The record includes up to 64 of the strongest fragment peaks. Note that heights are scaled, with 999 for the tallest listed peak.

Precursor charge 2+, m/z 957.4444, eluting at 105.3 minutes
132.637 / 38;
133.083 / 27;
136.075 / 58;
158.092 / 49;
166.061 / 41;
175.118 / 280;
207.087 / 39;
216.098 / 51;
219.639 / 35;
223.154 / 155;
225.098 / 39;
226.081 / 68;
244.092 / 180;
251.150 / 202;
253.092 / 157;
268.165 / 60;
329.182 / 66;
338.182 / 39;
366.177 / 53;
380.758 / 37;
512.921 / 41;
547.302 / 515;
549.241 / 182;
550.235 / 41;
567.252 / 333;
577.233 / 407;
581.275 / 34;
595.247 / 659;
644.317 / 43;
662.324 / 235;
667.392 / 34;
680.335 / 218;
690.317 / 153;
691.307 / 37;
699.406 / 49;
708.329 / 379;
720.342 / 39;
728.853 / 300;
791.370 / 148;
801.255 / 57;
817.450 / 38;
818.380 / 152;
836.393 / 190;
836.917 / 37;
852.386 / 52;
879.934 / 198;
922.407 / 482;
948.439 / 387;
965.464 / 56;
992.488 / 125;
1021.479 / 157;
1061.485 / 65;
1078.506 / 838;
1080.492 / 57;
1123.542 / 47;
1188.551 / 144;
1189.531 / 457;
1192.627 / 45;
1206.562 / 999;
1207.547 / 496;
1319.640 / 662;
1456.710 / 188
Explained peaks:
1206.56: y10
1078.51: y9
1319.64: y11
595.25: b5
547.30: y4
922.41: y7
1189.53: y10-NH3
577.23: b5-H2O
948.44: p-H2O++
708.33: b6
567.25: a5
728.85: y12++
175.12: y1
662.32: y5
680.34: a6
251.15: HI internal
836.39: b7
1456.71: y12
244.09: b2
253.09: DH internal
1021.48: y8
223.15: HI-CO internal
690.32: b6-H2O
818.38: b7-H2O
791.37: y6
1188.55: y10-H2O
992.49: b9
226.08: b2-H2O
1061.49: y9-NH3
366.18: DHI internal
216.10: a2
158.09: y1-NH3
644.32: y5-H2O
720.34: y12-NH3++
225.10: DH-CO internal
691.31: b6-NH3
Putative peptide: ENVDHIQGVMEDMQLR [0.99]
Molecular formula: C78H128N24O28S2
Precursor error: -1.5 ppm
Intensity explained: 83%
Protein match: SEC14 domain and spectrin repeat-containing protein 1 (Sestd1, Q80UK0)
Order not shown by the fragments: E1-N2, V3-D4, M13-L15

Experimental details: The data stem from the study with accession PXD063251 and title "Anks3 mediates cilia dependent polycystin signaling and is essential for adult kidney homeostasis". Organism of origin: Mus musculus. Conditions of this sample: strain: Pkd1 flox/flox; Pax8rtTA; TetOCre; material: primary kidney cell culture; extract: anti-Anks3 immunoprecipitate, 75 kDa gel band. Protein digestion was performed with trypsin. These spectra were measured on Q Exactive Plus.